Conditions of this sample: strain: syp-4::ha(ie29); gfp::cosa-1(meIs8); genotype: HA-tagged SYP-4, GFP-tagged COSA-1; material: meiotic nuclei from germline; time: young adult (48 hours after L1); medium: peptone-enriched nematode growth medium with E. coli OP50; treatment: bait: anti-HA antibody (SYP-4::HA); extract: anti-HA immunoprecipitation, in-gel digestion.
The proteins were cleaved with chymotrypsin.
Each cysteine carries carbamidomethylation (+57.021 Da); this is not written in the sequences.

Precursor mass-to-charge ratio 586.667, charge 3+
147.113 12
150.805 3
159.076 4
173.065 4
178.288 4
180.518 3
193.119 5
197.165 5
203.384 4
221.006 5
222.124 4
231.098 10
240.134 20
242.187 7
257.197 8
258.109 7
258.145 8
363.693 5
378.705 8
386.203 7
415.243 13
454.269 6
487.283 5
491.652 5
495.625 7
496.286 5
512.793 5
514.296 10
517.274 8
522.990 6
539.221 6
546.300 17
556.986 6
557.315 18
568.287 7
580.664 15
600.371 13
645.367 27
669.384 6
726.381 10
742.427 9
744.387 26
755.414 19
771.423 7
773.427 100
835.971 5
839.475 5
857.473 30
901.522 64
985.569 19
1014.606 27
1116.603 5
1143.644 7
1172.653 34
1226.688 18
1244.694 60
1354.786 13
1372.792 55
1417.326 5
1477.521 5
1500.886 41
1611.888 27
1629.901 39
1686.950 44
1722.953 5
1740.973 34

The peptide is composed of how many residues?
Residue count: 15.

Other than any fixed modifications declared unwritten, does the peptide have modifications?
No.

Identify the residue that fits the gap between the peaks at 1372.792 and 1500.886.
The difference is 128.094, which corresponds to lysine (K), residue mass 128.095.

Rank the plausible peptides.
AGEKKTEIKQVRNEK (99%)

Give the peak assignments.
y1 = 147.113 | y4 = 546.300 | y5 = 645.367 | y6 = 773.427 | y7 = 901.522 | y8 = 1014.606 | y9 = 1143.644 | y10 = 1244.694 | y11 = 1372.792 | y12 = 1500.886 | y14 = 1686.950 | b3 = 258.109 | b4 = 386.203 | b5 = 514.296 | b7 = 744.387 | b8 = 857.473 | b9 = 985.569 | b10^2 = 557.315 | b14 = 1611.888 | y2-H2O = 258.145 | y6-H2O = 755.414 | y6-NH3^2 = 378.705 | y10-H2O = 1226.688 | y11-H2O = 1354.786 | y12-NH3^2 = 742.427 | b5-H2O = 496.286 | b7-H2O = 726.381 | b7-H2O^2 = 363.693 | precursor-H2O^3 = 580.664 | internal TE = 231.098 | internal IK = 242.187 | internal KK = 257.197

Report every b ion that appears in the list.
b3, b4, b5, b7, b8, b9, b10 and b14.

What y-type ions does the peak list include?
y1, y4, y5, y6, y7, y8, y9, y10, y11, y12 and y14.

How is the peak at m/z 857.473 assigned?
Peak m/z 857.473 -> b8: the first 8 residues (AGEKKTEI), charge 1+.

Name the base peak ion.
m/z 773.427 is due to y6, that is, the last 6 residues (QVRNEK), charge 1+.